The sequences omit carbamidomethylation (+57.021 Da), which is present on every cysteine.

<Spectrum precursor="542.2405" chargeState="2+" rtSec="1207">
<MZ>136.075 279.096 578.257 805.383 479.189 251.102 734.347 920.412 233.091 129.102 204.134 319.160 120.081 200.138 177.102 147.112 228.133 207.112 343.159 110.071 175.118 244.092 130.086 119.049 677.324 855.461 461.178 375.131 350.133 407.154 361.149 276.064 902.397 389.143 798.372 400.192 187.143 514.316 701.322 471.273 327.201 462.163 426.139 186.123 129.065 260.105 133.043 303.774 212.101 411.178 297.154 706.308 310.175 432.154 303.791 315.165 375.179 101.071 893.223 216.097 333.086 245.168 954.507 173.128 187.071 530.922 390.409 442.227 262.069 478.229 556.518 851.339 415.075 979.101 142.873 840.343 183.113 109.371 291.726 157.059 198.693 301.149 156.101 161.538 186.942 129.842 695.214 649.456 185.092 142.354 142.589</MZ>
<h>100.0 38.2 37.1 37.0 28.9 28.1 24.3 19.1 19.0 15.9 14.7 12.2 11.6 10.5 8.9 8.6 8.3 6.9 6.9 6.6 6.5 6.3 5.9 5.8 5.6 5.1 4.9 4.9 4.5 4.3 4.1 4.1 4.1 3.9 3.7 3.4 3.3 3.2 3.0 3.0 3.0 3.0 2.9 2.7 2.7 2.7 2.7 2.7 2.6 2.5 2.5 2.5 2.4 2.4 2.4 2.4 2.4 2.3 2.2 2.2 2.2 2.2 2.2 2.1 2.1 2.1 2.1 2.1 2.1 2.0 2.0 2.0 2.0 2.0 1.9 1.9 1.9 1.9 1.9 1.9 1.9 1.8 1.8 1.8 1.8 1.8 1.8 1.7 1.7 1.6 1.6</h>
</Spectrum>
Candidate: YDAGVVCDGK - 0.99
PTMs: only the fixed ones | Calculated mass: 1082.4703 Da | Mass error: -3.5 ppm | Explained intensity: 71% | Bonds covered: 9 of 9 | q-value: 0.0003 | Precursor neutral mass: 1082.466 Da
Fragment matches: 101.071 = internal-AG-CO, 129.065 = internal-AG, 129.102 = y1-H2O, 130.086 = y1-NH3, 133.043 = immonium C(cam), 136.075 = immonium Y, 147.112 = y1, 186.123 = y2-H2O, 187.071 = internal-DA, 204.134 = y2, 228.133 = internal-AGV, 244.092 = internal-DAG, 251.102 = a2, 260.105 = internal-VC, 276.064 = internal-CD, 279.096 = b2, 301.149 = y3-H2O, 319.160 = y3, 327.201 = internal-AGVV, 333.086 = internal-CDG, 343.159 = internal-DAGV, 350.133 = b3, 375.131 = internal-VCD, 389.143 = b4-H2O, 407.154 = b4, 432.154 = internal-VCDG, 461.178 = y4-H2O, 462.163 = y4-NH3, 479.189 = y4, 578.257 = y5, 677.324 = y6, 734.347 = y7, 805.383 = y8, 902.397 = y9-H2O, 920.412 = y9

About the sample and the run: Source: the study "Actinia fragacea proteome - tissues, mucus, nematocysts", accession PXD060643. The sample is from Actinia fragacea. The protease here was trypsin. Instrument and fragmentation method: Q Exactive HF, HCD.